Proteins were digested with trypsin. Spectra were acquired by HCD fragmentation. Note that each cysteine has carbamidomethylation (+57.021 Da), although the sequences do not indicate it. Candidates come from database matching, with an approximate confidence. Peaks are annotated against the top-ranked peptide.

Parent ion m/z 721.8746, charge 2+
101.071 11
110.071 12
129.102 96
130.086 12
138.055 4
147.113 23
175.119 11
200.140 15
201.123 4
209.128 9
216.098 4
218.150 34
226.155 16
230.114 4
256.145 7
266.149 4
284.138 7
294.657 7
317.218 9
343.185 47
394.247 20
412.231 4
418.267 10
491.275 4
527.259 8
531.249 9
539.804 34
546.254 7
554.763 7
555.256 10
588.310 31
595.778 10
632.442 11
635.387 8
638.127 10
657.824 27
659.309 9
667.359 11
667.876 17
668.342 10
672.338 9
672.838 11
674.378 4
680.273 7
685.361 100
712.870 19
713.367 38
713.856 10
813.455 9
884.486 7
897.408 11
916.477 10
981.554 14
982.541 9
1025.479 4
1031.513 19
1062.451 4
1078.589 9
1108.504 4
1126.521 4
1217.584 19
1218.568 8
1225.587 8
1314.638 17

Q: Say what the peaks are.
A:
y1: 147.11
y2: 218.15
y3: 317.22
y4: 418.27
y6: 674.38
y8: 916.48
y9: 1031.51
y10: 1217.58
y11: 1314.64
y11 2+: 657.82
b2: 226.16
b3: 412.23
b4: 527.26
b7: 897.41
b8: 1025.48
b9: 1126.52
b10: 1225.59
y1-H2O: 129.10
y1-NH3: 130.09
y2-H2O: 200.14
y2-NH3: 201.12
b2-NH3: 209.13
b9-H2O: 1108.50
b9-H2O 2+: 554.76
b9-NH3 2+: 555.26
precursor-H2O 2+: 712.87
precursor-NH3 2+: 713.37
Imm-Q: 101.07

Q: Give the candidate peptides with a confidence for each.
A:
#1 KPWDNQQQTVAK | 99%